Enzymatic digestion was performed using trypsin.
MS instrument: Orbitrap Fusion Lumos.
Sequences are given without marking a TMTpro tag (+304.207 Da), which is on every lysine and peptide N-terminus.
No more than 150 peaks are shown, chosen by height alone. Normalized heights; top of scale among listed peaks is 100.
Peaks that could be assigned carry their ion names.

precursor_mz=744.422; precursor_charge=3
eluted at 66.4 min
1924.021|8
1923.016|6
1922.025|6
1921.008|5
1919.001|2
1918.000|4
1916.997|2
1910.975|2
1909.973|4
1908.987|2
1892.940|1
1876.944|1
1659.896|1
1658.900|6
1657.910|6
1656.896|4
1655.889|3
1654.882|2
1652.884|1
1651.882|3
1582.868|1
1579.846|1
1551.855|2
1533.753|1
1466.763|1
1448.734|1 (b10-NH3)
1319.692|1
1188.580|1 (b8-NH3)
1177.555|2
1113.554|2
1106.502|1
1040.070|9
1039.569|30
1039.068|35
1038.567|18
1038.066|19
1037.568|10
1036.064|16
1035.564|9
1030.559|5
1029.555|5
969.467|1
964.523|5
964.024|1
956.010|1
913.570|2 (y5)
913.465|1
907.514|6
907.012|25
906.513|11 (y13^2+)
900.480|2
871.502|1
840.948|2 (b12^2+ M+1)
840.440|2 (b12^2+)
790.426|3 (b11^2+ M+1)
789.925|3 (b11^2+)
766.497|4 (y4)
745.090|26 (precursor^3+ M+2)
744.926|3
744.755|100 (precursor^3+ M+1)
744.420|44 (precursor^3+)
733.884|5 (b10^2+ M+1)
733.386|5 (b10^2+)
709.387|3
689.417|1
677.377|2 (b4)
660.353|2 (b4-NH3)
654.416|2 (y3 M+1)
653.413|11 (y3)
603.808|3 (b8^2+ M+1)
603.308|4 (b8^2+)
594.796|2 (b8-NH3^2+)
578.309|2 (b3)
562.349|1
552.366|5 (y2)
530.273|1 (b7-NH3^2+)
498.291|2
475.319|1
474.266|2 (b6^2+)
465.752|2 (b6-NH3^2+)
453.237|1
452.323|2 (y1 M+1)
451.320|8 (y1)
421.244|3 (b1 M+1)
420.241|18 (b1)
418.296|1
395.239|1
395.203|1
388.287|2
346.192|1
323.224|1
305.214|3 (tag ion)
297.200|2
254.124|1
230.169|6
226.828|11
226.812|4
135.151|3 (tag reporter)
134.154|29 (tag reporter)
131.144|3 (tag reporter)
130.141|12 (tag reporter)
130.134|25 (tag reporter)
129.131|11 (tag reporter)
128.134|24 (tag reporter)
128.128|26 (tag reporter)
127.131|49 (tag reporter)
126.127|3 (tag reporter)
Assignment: N(deam)ASVNREELFITTK
Posterior probability: 99%
Also possible: none found
Modified residues: deamidation on N1; Chemical formula: C86[13C]14H165N21[15N]4O31; Monoisotopic mass: 2230.2454 Da; Explained intensity: 58%; Cleavages seen: 10 of 13; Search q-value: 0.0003; Measured neutral mass: 2230.244 Da